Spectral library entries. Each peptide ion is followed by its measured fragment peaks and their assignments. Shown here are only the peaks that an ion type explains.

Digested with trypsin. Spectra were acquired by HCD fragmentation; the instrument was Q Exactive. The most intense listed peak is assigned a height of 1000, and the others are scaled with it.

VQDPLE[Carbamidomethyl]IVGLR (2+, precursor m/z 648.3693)
101.0714 / 175 (Q immonium)
158.0920 / 83 (y1-NH3)
175.1189 / 480 (y1)
200.1392 / 110 (a2)
211.1079 / 188 (b2-NH3)
228.1340 / 241 (b2)
288.2025 / 67 (y2)
343.1624 / 160 (b3)
345.2212 / 140 (y3)
397.2066 / 115 (internal PLE[Carbamidomethyl])
444.2963 / 143 (y4)
477.2896 / 79 (y8++)
557.3759 / 200 (y5)
743.4525 / 161 (y6)
856.5150 / 109 (y7)
953.5779 / 1000 (y8)
1068.6024 / 558 (y9)
1179.6360 / 56 (y10-NH3)
Chance of being right: 0.90